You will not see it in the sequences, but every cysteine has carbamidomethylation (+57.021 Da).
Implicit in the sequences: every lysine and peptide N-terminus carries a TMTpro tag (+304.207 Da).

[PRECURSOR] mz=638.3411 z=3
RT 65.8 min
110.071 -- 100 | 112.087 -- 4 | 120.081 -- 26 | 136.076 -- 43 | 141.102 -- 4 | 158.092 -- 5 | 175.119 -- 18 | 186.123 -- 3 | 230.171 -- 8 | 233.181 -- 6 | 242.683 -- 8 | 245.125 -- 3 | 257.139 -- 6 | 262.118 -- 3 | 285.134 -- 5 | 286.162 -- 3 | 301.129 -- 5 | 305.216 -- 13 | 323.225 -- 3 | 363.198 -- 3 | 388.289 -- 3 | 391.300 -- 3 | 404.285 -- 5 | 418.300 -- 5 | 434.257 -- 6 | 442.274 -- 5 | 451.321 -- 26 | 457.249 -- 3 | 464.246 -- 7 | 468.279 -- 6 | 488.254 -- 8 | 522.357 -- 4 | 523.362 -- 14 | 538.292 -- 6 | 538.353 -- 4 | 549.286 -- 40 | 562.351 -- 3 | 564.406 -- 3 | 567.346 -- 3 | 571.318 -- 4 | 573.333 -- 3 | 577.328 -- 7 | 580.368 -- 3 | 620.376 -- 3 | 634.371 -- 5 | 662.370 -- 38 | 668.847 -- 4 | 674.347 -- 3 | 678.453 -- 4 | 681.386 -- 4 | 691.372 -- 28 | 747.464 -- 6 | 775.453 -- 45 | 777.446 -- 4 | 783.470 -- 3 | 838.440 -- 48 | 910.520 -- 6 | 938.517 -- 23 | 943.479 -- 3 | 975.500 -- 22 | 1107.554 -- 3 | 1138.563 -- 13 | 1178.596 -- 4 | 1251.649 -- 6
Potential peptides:
1. EDILYHFNLTTSR - secure, 99%
Bonds covered: 11 of 12
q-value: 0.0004
Protein: Uridine phosphorylase 1 (UPP1, Q16831)
Location: 31-43
Species: Homo sapiens
Order not shown by the fragments: T11-S12
Ions assigned: {"y1": 175.119, "y3": 363.198, "y4": 464.246, "y5": 577.328, "y6": 691.372, "y7": 838.440, "y8": 975.500, "y8(2+)": 488.254, "y9": 1138.563, "y10": 1251.649, "b1": 434.257, "b2": 549.286, "b3": 662.370, "b4": 775.453, "b5": 938.517, "b6(2+)": 538.292, "b8(2+)": 668.847, "y1-17": 158.092, "y2-17": 245.125, "y6-17": 674.347, "a3": 634.371, "a5": 910.520, "int HF-28": 257.139, "int FN": 262.118, "int HF": 285.134, "int YH": 301.129, "Imm-H": 110.071, "Imm-R-17": 112.087, "Imm-F": 120.081, "Imm-Y": 136.076, "whole tag": 305.216}

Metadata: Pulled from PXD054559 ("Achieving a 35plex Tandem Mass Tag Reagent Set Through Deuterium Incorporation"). Biological source: Homo sapiens. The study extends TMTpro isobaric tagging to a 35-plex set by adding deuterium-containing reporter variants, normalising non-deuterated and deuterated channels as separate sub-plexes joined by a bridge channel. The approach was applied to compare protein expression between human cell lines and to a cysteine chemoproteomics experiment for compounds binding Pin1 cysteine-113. Recorded for this sample: material: cells. The digesting enzyme was trypsin. These are HCD spectra.